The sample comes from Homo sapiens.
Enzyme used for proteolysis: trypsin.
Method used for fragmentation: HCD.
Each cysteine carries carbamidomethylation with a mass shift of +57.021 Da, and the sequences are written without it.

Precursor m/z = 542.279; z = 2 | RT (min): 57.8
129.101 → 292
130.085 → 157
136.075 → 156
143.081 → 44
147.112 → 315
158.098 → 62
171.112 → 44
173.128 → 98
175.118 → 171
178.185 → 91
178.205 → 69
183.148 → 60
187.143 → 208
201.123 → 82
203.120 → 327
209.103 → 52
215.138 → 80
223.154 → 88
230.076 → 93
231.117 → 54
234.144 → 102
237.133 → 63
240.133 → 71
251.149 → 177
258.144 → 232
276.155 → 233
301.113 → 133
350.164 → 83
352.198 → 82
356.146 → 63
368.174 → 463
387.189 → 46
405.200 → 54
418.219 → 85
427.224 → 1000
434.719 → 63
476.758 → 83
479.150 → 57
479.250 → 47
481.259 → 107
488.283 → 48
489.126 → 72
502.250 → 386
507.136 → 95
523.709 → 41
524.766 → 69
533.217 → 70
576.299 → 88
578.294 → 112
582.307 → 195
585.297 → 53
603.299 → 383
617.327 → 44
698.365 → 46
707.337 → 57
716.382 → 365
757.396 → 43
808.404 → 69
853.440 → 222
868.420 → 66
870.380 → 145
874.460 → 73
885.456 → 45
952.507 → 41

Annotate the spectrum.
y1 +K 147.112
y2 +E 276.155
y3 +E 405.200
y4 +P 502.250
y5 +T 603.299
y6 +L 716.382
y7 +H 853.440
y7++ 427.224
y8 +V 952.507
y8++ 476.758
b2 +MV 231.117
b3 +H 368.174
b4 +L 481.259
b5 +T 582.307
b7 +PE 808.404
y1-H2O 129.101
y1-NH3 130.085
y2-H2O 258.144
y3-H2O 387.189
y6-H2O 698.365
y7-H2O++ 418.219
b3-H2O 350.164
a2 203.120
int LT-CO 187.143
int LT 215.138
int HL-CO 223.154
int VH 237.133
int HL 251.149
int HLT 352.198
int PEE 356.146

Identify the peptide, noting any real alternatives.
MVHLTPEEK
Confidence in the match: 99%

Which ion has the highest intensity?
m/z 427.224 is due to y7++, that is, the last 7 residues (HLTPEEK), charge 2+.